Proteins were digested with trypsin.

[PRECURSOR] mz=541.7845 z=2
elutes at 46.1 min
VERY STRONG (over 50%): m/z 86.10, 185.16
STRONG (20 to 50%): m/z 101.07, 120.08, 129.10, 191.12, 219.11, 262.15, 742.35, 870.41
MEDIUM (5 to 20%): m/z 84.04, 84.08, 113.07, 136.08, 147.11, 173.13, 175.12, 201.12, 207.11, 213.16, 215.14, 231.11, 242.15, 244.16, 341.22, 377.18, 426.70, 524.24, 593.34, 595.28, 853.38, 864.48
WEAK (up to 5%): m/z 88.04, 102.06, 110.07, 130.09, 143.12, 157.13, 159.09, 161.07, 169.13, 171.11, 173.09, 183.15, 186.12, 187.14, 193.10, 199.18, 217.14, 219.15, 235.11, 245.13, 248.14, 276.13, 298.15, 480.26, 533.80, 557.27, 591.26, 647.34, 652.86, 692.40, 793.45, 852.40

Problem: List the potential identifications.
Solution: VIQFAFDSR
Certainty: confident, 99%

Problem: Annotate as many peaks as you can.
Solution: 84.04 imm(Q-NH3) | 86.10 imm(L/I) | 88.04 imm(D) | 101.07 imm(Q) | 120.08 imm(F) | 175.12 y1 | 185.16 a2 | 191.12 int FA-CO | 213.16 b2 | 219.11 int FA | 242.15 int IQ | 245.13 y2-NH3 | 248.14 int QF-CO | 262.15 y2 | 276.13 int QF | 298.15 y5 2+ | 341.22 b3 | 377.18 y3 | 426.70 y7-H2O 2+ | 524.24 y4 | 595.28 y5 | 742.35 y6 | 852.40 y7-H2O | 853.38 y7-NH3 | 870.41 y7

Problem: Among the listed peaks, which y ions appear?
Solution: y1, y2, y3, y4, y5, y6 and y7.

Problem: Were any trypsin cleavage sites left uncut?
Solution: None present.

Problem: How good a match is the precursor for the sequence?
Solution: Calculation gives m/z 541.7851, hence an error of -1.1 ppm.

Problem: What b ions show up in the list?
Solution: b2 and b3.